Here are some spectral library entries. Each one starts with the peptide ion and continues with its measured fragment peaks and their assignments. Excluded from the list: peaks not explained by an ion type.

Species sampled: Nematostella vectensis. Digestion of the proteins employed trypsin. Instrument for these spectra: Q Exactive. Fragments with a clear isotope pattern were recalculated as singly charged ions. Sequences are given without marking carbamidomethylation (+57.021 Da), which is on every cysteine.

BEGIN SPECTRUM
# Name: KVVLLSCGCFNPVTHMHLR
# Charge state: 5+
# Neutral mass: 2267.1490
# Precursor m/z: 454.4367
Mass,Rel. Int.,assignment
169.13,11,int(PV-CO)
175.12,12,y1
197.13,6,int(PV)
211.14,9,b2-NH3
218.06,9,int(CG)
248.07,7,int(SC)
288.20,8,y2
327.24,9,b3
378.09,5,int(CGC)
412.33,7,a4
425.26,15,y3
440.32,43,b4
553.41,19,b5
556.30,24,y4
693.36,30,y5
794.41,69,y6
893.48,20,y7
972.51,10,y8-H2O
990.53,100,y8
1104.58,9,y9
1251.65,7,y10
1468.69,18,y12
END SPECTRUM
Estimated confidence: confident

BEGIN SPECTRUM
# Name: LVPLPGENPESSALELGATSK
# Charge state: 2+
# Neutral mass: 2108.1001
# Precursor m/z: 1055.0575
Mass,Rel. Int.,assignment
183.15,6,int(PL-CO)
185.17,2,a2
211.14,5,int(PL)
213.16,3,b2
234.14,1,y2
284.12,3,int(PGE)
310.21,4,b3
335.19,2,y3
395.30,1,a4
398.17,6,int(PGEN)
423.29,1,b4
463.25,3,y5
576.33,3,y6
608.30,1,int(PLPGEN)
705.38,2,y7
818.46,1,y8
889.50,1,y9
976.52,2,y10
1063.56,2,y11
1192.60,1,y12
1289.66,16,y13
1403.71,5,y14
1668.80,6,y17-H2O
1686.81,100,y17
1799.90,4,y18
1878.93,2,y19-H2O
1896.95,30,y19
1996.02,1,y20
END SPECTRUM
Estimated confidence: confident